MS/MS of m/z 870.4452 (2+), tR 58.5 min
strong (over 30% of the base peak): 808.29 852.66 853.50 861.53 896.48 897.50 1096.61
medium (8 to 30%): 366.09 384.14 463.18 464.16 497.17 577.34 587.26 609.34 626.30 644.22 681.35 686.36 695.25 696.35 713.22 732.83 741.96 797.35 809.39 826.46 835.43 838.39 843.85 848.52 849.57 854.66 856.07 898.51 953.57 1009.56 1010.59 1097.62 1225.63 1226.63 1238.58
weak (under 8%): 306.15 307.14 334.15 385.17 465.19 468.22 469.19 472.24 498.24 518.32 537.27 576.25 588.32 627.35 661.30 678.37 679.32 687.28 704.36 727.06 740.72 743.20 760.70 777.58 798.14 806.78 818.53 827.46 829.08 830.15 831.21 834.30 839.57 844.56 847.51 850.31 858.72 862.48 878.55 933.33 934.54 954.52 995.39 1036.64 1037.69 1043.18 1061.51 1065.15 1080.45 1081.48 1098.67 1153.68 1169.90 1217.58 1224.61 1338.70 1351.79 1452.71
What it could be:
* E[+57.0215]TNLESLPLVDTHSK [60%]
* [+57.0215]-ETNLESLPLVDTHSK [20%]
Observed mass: 1738.876 Da
Assigned peaks, assuming the first: 384.14 (b3-H2O); 472.24 (y4); 497.17 (b4-H2O); 587.26 (y5); 588.32 (y5 isotope); 626.30 (b5-H2O); 644.22 (b5); 686.36 (y6); 687.28 (y6 isotope); 713.22 (b6-H2O); 797.35 (b14^2+); 826.46 (b7-H2O); 861.53 (precursor-H2O^2+); 878.55 (y8-H2O); 896.48 (y8); 897.50 (y8 isotope); 1009.56 (y9); 1010.59 (y9 isotope); 1096.61 (y10); 1097.62 (y10 isotope); 1153.68 (b10); 1225.63 (y11); 1226.63 (y11 isotope); 1338.70 (y12); 1452.71 (y13)

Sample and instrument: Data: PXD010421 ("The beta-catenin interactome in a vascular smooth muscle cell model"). Species sampled: Rattus norvegicus. Enzyme: trypsin. MS instrument: LTQ Orbitrap Elite | fragmentation: CID. MS2 resolution: low (0.5 m/z tolerance).